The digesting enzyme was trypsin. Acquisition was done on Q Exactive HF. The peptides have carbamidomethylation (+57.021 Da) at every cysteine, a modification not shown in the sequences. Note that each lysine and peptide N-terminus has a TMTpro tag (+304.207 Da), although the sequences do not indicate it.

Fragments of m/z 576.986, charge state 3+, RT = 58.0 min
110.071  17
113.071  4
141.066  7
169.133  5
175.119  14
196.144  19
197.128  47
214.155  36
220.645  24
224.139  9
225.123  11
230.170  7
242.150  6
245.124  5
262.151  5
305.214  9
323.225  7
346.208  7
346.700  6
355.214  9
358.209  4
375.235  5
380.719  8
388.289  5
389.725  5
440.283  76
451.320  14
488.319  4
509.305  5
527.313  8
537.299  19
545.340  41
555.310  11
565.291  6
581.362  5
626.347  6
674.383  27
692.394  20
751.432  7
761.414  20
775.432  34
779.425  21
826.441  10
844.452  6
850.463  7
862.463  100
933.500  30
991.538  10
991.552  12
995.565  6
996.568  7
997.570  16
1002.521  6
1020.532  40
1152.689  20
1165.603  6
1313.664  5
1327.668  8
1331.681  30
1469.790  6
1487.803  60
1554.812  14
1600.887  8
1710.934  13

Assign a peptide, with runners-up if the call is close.
QLYSASTEGLLSR
Estimated confidence: almost certain, 99%

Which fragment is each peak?
175.119 y_1; 245.124 y_2-NH3; 262.151 y_2; 305.214 tag ion; 358.209 y_3-NH3; 375.235 y_3; 488.319 y_4; 545.340 y_5; 674.383 y_6; 692.394 b_3-NH3; 775.432 y_7; 779.425 b_4-NH3; 844.452 y_8-H2O; 850.463 b_5-NH3; 862.463 y_8; 933.500 y_9; 1002.521 y_10-H2O; 1020.532 y_10

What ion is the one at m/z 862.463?
For m/z 862.463, the assignment is y_8: the last 8 residues (STEGLLSR), charge 1+.

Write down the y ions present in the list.
y1, y2, y3, y4, y5, y6, y7, y8, y9 and y10.